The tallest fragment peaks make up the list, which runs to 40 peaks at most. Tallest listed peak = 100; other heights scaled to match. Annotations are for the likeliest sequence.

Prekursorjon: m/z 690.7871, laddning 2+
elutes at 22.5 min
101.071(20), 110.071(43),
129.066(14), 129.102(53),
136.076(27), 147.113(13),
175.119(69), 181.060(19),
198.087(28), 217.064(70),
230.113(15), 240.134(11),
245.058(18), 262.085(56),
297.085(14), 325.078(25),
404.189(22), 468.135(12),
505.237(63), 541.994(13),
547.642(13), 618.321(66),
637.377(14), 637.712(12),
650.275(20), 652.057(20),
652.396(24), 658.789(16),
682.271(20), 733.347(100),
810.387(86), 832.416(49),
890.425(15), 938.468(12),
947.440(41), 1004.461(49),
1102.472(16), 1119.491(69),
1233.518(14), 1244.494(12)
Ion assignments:
mz,ion
175.119,y1
404.189,y3
505.237,y4
618.321,y5
733.347,y6
832.416,y7
947.440,y8
1004.461,y9
1119.491,y10
262.085,b2
1102.472,y10-17
198.087,b2-64
245.058,b2-17
658.789,p-64^2+
682.271,p-17^2+
Suggested sequence: M[Oxidation]NN[Deamidated]GDVDLTNDR (0.99)
Molecular formula: C52H85N17O25S
Calculated mass: 1379.5623 Da
Explained intensity: 54%
Cleavages seen: 9 of 11
Observed mass: 1379.560 Da
Residues the ladder does not order: M1-N2, N10-D11

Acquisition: The sample was obtained from Mus musculus. The sample: material: brain lysate; extract: RNA pulldown eluate (biotin elution). The digestion used trypsin. What were the spectra measured on? Q Exactive HF.